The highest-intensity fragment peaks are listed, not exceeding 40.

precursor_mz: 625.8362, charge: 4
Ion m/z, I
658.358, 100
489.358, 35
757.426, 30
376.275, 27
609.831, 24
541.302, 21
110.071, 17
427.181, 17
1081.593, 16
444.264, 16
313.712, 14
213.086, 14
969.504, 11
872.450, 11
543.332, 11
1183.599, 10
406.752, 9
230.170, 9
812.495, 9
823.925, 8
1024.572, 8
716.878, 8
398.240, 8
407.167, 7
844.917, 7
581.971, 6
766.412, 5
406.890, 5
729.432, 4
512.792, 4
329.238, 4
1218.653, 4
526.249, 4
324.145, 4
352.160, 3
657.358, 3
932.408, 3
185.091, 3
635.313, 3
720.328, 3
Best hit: (tmt)-VDVDVPDVDVHGPDWHLK(tmt), probability 99%
Modifications: a TMT 6/10/11-plex tag on the N-terminus and a TMT 6/10/11-plex tag on K18
Molecular formula: C108[13C]8H176N26[15N]2O33
Calculated monoisotopic mass: 2499.3164 Da
Precursor mass error: -0.3 ppm
Share of listed intensity explained: 98%
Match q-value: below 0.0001
Source protein: AHNAK nucleoprotein (AHNAK, A0ABI8ARF9)
Organism: Felis catus
Observed mass: 2499.316 Da
Order not shown by the fragments: P13-D14
Ions assigned: [(376.28, "y1"), (489.36, "y2"), (313.71, "y3^2+"), (812.50, "y4"), (406.75, "y4^2+"), (1024.57, "y6"), (512.79, "y6^2+"), (1081.59, "y7"), (541.30, "y7^2+"), (1218.65, "y8"), (609.83, "y8^2+"), (406.89, "y8^3+"), (716.88, "y10^2+"), (766.41, "y11^2+"), (823.93, "y12^2+"), (872.45, "y13^2+"), (581.97, "y13^3+"), (329.24, "b1"), (444.26, "b2"), (543.33, "b3"), (658.36, "b4"), (757.43, "b5"), (969.50, "b7"), (1183.60, "b9"), (844.92, "b14^2+"), (398.24, "y4-17^2+"), (729.43, "a5"), (185.09, "int(PD-28)"), (213.09, "int(PD)"), (324.15, "int(WH)"), (352.16, "int(DVH)"), (407.17, "int(HGPD)"), (427.18, "int(DVPD)"), (526.25, "int(PDVDV)"), (110.07, "Imm-H"), (230.17, "tag ion")]

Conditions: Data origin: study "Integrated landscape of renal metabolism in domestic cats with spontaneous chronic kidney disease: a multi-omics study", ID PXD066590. Species of origin: Felis catus. The protein sample was treated with trypsin for digestion. The mass spectrometer was Orbitrap Fusion Lumos.